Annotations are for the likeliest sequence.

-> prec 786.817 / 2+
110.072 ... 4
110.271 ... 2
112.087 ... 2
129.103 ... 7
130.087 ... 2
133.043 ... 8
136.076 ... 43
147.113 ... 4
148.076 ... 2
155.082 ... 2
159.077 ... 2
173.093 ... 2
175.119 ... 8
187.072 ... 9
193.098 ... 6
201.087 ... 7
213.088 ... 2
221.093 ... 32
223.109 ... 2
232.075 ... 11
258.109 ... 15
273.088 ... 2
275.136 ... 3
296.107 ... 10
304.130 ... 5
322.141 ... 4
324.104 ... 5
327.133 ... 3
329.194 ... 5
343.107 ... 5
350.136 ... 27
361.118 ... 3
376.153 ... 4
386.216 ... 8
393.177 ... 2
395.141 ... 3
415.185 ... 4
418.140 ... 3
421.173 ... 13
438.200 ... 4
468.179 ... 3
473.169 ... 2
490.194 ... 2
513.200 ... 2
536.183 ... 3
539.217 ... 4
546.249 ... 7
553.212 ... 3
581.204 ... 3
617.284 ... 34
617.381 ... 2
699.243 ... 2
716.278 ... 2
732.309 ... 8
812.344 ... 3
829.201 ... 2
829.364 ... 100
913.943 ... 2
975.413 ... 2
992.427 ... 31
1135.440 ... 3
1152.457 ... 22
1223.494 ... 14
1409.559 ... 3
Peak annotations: 175.119 is y1 +R; 329.194 is y3 +PG; 386.216 is y4 +G; 546.249 is y5 +C[+57.0215]; 617.284 is y6 +A; 732.309 is y7 +D; 829.364 is y8 +P; 415.185 is y8^2+; 992.427 is y9 +Y; 1152.457 is y10 +C[+57.0215]; 1223.494 is y11 +A; 1409.559 is y13 +GE; 221.093 is b2 +YG; 350.136 is b3 +E; 421.173 is b4 +A; 581.204 is b5 +C[+57.0215]; 812.344 is y8-NH3; 1135.440 is y10-NH3; 193.098 is a2; 322.141 is a3; 393.177 is a4; 553.212 is a5; 155.082 is internal GP; 159.077 is internal GE-CO; 173.093 is internal EA-CO; 187.072 is internal GE; 201.087 is internal EA; 213.088 is internal PD; 232.075 is internal AC[+57.0215]; 258.109 is internal GEA; 296.107 is internal C[+57.0215]Y-CO; 324.104 is internal C[+57.0215]Y; 343.107 is internal EAC[+57.0215]-H2O; 361.118 is internal EAC[+57.0215]; 376.153 is internal YPD; 395.141 is internal AC[+57.0215]Y; 418.140 is internal GEAC[+57.0215]; 536.183 is internal C[+57.0215]YPD; 112.087 is imm. R-NH3; 133.043 is imm. C(cam); 136.076 is imm. Y
Shortlist:
* YGEAC[+57.0215]YPDAC[+57.0215]GPGR (confident)
PTMs: carbamidomethylation on C5 and carbamidomethylation on C10; Elemental formula: C65H93N19O23S2; Intensity explained: 88%; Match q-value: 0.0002

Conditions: The proteins had been digested by trypsin. Mass spectrometer: Q Exactive HF.